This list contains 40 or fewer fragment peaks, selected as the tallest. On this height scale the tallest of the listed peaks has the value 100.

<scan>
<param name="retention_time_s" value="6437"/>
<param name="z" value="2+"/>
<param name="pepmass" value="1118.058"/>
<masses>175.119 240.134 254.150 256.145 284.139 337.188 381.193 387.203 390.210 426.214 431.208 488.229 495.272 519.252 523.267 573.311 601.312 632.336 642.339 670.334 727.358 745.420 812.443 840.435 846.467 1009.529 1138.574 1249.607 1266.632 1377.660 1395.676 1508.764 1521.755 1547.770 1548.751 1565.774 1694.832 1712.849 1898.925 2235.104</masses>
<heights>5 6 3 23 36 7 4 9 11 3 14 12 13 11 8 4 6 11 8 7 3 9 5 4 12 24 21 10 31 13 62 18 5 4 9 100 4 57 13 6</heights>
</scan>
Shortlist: {"[-17.0265]-QKPWFGIEQEYTLLETNR": "99%"}
Mods: cyclisation to pyroglutamate on the N-terminus
Theoretical neutral mass: 2234.1008 Da
Matched intensity: 95%
Backbone bonds with an ion: 15 of 17
Protein match: Glutamine synthetase (g.12758, A0A1B6FKB6)
Observed mass: 2234.101 Da
Order not fixed by the main ion series: Q1-K2, T16-N17
Labelled peaks: y1 (175.12); b2 (240.13); int. PW-CO (256.15); int. PW (284.14); b3 (337.19); y3 (390.21); int. PWF (431.21); int. PWFG (488.23); a4 (495.27); y4 (519.25); b4 (523.27); int. PWFGI (601.31); y5 (632.34); a5 (642.34); b5 (670.33); b6 (727.36); y6 (745.42); a7 (812.44); b7 (840.44); y7 (846.47); y8 (1009.53); y9 (1138.57); y10-NH3 (1249.61); y10 (1266.63); y11-H2O (1377.66); y11 (1395.68); y12 (1508.76); y13-H2O (1547.77); y13-NH3 (1548.75); y13 (1565.77); y14-H2O (1694.83); y14 (1712.85); y15 (1898.93); parent (2235.10)

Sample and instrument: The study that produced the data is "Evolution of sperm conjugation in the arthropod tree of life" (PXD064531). The study traces how sperm conjugation evolved across arthropods and uses comparative proteomics of spermatostyles (sperm conjugate structures) from true bugs to test for molecular convergence with beetles. Spermatostyles pooled from several males were prepared in two replicate samples per species, each split into four gel slices. Experimental condition: organism: Cuerna striata; material: spermatostyles (pooled from several males); extract: SDS-PAGE gel slice, in-gel tryptic digest; fraction: gel slice 3. Proteins were digested with trypsin. MS used: Orbitrap Fusion Lumos.